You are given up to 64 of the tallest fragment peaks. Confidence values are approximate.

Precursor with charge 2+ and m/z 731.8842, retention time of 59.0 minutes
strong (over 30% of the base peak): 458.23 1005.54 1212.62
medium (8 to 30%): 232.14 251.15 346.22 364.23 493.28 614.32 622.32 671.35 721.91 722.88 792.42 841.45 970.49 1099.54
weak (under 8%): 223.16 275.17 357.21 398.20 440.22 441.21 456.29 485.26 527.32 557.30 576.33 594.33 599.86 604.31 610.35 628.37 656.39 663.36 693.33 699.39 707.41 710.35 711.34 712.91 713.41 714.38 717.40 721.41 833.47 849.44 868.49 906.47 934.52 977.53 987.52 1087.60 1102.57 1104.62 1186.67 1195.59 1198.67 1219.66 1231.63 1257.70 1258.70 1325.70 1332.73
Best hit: HLIEELGGGVPEGR
Confidence in the match: secure
Modifications: none | Calculated monoisotopic mass: 1461.7576 Da | Intensity explained: 84% | Precursor neutral mass: 1461.754 Da | Order taken from the database: L6-G7, P11-E12, G13-R14
Ion assignments: a2 = 223.16, y2 = 232.14, b2 = 251.15, b3-H2O = 346.22, b3 = 364.23, y4-H2O = 440.22, y4-NH3 = 441.21, y4 = 458.23, int(LIEE) = 485.26, b4 = 493.28, y5 = 557.30, b5-H2O = 604.31, y6 = 614.32, b5 = 622.32, y13^2+ = 663.36, y7 = 671.35, y8-H2O = 710.35, y8-NH3 = 711.34, b6-H2O = 717.40, parent-H2O^2+ = 722.88, b7 = 792.42, y9 = 841.45, b8 = 849.44, b9 = 906.47, y10 = 970.49, a10 = 977.53, b10-H2O = 987.52, b10 = 1005.54, y11 = 1099.54, y12-NH3 = 1195.59, y12 = 1212.62, b12 = 1231.63, y13 = 1325.70

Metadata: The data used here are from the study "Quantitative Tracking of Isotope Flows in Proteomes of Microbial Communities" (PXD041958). Sample details: organism: acid mine drainage microbial community; material: biofilm; time: time point 0; setting: laboratory bioreactor, 40 °C, aerobic. The peptides come from proteins digested with trypsin. Instrument = LTQ Orbitrap Velos; fragmentation = CID.